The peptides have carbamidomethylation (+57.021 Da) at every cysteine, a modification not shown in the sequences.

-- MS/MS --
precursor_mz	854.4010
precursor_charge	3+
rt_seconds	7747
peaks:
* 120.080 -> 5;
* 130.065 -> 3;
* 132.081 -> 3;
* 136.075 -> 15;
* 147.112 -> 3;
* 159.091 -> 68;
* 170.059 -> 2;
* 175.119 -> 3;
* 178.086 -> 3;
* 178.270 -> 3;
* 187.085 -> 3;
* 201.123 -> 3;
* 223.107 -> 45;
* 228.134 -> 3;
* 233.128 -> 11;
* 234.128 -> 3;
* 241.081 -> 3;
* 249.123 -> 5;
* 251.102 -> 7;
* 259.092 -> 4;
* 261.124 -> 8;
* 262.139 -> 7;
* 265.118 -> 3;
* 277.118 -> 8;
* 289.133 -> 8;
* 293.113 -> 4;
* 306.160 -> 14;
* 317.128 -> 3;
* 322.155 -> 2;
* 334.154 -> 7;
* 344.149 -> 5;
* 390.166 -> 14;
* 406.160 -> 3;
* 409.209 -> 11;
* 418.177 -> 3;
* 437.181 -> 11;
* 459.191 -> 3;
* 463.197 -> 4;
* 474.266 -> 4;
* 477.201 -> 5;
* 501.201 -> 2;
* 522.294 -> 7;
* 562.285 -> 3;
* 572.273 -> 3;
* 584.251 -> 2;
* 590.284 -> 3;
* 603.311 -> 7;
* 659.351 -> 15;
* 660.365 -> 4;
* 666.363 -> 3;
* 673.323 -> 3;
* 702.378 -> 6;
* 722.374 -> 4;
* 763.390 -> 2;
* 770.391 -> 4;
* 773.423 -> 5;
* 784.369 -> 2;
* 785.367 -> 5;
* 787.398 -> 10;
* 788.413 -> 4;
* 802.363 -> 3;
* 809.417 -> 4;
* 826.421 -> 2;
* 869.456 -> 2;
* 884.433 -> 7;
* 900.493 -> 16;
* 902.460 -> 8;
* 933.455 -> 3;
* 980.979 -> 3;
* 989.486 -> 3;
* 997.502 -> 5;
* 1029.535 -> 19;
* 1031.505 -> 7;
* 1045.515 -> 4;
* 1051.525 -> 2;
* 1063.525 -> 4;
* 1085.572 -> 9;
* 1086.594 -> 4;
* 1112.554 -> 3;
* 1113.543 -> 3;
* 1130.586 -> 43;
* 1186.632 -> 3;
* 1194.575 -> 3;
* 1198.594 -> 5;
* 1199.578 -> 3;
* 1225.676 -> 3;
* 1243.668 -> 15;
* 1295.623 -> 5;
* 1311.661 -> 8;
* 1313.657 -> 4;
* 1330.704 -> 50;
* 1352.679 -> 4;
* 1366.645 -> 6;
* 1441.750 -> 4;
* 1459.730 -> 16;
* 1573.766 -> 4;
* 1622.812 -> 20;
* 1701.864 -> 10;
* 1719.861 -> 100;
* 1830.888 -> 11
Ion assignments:
120.080 → imm. F
136.075 → imm. Y
147.112 → y1+
159.091 → imm. W
201.123 → int(SL)
223.107 → a2+
233.128 → int(PY-CO)
241.081 → int(EE-H2O)
249.123 → int(FE-CO)
251.102 → b2+
259.092 → int(EE)
261.124 → int(PY)
262.139 → y2+
265.118 → int(YE-CO)
277.118 → int(FE)
293.113 → int(YE)
306.160 → int(WF-CO)
334.154 → int(WF)
390.166 → int(EPY)
406.160 → int(FEE)
409.209 → y3+
437.181 → b3+
463.197 → int(WFE)
477.201 → int(PYES)
522.294 → y4+
584.251 → b4+
590.284 → int(PYESL)
659.351 → y5+
770.391 → y6-NH3+
787.398 → y6+
900.493 → y7+
980.979 → y16-NH3++
989.486 → y16++
1029.535 → y8+
1112.554 → y9-H2O+
1113.543 → y9-NH3+
1130.586 → y9+
1225.676 → y10-H2O+
1243.668 → y10+
1313.657 → y11-NH3+
1330.704 → y11+
1441.750 → y12-H2O+
1459.730 → y12+
1622.812 → y13+
1701.864 → y14-H2O+
1719.861 → y14+
1830.888 → y15-H2O+
Proposed sequence: SYWFEEPYESLTELQHLFDK
Match confidence: very high, 99%
Error: +0.5 ppm
Explained intensity: 75%
Bond coverage: 17 of 19
Species: Staphylococcus aureus
Observed mass: 2560.181 Da
Cleavage: one end was not made by the enzyme
Residues whose order the peaks leave open: S1-Y2

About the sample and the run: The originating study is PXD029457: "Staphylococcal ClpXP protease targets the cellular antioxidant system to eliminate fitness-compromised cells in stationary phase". The sample originates from Staphylococcus aureus. The sample was digested using trypsin. For these measurements the instrument was Orbitrap Fusion Lumos.